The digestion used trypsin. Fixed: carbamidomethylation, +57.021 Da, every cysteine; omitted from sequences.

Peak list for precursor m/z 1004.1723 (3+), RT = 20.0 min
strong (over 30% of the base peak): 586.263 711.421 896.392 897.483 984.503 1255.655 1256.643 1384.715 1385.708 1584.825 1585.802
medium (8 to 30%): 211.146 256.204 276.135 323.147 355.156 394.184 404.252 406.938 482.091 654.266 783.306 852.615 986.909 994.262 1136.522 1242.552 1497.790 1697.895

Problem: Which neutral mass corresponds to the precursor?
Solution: Evaluating 3 × (m/z − 1.00728) gives 3009.495 Da.

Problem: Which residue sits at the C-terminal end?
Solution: Lysine, i.e. K.

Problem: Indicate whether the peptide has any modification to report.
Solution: Negative.

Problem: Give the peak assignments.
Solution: y4 at 404.252; y7 at 711.421; y9 at 897.483; y10 at 984.503; y13 at 1255.655; y14 at 1384.715; y15 at 1497.790; y16 at 1584.825; y17 at 1697.895; b3 at 323.147; b4 at 394.184; b6 at 654.266; b7 at 783.306; b8 at 896.392; b10^2 at 586.263; b11 at 1242.552; int FQ at 276.135; y14 13C at 1385.708

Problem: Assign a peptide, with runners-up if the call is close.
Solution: GHQAMEEIFQAAISLEGTLSGEHGIGLSK
Confidence: 0.99